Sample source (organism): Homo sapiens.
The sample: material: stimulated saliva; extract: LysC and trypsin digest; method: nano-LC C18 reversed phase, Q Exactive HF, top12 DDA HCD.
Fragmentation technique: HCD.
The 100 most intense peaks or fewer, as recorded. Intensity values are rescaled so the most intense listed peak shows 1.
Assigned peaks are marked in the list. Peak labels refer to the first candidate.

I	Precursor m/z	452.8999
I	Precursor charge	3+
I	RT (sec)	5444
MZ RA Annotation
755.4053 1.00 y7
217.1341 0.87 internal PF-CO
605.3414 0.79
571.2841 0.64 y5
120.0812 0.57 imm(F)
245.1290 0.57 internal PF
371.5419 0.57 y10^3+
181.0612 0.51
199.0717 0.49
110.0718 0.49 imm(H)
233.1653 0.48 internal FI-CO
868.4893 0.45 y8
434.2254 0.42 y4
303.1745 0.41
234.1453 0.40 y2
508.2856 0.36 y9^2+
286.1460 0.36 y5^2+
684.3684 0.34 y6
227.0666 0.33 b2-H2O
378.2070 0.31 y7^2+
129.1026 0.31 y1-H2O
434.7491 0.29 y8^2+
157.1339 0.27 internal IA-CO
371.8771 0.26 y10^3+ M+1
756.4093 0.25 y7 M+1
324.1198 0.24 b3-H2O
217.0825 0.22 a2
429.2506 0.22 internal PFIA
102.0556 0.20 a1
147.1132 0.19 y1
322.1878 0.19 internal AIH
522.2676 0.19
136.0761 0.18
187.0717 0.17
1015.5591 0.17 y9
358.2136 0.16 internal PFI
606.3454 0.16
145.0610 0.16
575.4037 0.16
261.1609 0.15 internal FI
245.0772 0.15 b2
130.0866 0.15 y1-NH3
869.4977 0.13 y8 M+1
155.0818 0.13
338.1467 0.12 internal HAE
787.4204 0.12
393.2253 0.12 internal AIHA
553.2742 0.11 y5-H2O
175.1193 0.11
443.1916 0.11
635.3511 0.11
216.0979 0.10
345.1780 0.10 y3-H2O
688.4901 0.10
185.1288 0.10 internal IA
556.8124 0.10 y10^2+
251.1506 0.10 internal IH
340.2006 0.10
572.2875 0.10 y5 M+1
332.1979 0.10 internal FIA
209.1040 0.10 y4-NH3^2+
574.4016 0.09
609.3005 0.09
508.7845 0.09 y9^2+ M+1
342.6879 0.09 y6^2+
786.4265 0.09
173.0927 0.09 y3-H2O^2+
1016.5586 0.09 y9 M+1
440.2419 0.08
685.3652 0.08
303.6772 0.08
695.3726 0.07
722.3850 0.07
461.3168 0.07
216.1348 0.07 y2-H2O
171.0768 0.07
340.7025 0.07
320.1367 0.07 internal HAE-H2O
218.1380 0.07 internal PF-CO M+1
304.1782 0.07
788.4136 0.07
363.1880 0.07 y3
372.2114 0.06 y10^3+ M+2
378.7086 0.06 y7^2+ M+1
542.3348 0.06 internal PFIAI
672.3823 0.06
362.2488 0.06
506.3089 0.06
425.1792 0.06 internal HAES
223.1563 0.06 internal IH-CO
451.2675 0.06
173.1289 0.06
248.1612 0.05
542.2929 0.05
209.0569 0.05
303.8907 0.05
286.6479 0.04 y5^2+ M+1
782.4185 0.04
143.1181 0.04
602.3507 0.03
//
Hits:
- EDPFIAIHAESK [99%]
Calculated mass: 1355.6721 Da; Precursor mass error: +4.2 ppm; Share of listed intensity explained: 71%; Bond coverage: 10 of 11; Neutral mass: 1355.678 Da